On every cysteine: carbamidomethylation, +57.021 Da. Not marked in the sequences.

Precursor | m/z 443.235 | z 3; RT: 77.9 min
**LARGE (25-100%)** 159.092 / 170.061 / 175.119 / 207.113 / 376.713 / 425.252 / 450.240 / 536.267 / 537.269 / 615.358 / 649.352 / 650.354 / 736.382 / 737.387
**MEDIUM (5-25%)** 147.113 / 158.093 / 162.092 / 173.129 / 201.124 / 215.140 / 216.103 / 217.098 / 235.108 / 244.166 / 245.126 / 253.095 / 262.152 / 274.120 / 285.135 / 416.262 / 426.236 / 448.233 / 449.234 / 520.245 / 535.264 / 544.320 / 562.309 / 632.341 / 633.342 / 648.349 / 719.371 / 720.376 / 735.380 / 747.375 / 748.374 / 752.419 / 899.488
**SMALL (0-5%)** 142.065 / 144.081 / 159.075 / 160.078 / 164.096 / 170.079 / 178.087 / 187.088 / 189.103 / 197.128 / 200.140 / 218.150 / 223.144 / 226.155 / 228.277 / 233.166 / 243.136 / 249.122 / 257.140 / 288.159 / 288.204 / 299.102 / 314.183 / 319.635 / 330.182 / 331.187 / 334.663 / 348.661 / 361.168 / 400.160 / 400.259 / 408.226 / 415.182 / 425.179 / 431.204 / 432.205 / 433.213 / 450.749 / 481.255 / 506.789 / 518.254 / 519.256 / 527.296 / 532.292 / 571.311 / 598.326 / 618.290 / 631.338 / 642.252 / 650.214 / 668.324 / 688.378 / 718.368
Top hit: WELFHAQQLR
ID confidence: almost certain, 99%
Mods: none
Molecular formula: C62H90N18O15
Matched intensity: 18%
Bonds covered: 9 of 9
Protein: Nuclear pore complex protein Nup205 (A0A8R2M2J1)
Residues: 1127-1136
Species: Bombyx mori
Precursor neutral mass: 1326.683 Da
Explained peaks: 175.12 y1, 288.20 y2, 416.26 y3, 544.32 y4, 615.36 y5, 752.42 y6, 376.71 y6 2+, 899.49 y7, 506.79 y8 2+, 571.31 y9 2+, 158.09 y1-NH3, 527.30 y4-NH3, 598.33 y5-NH3, 562.31 y9-H2O 2+, 159.09 Imm-W

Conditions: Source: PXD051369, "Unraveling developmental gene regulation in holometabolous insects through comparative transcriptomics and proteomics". Organism: Bombyx mori. Conditions of this sample: material: whole animal; time: pupa, day 3 post-pupation; stage: pupa. The proteins had been digested by trypsin. Fragmentation by HCD; spectra measured on Orbitrap Exploris 480.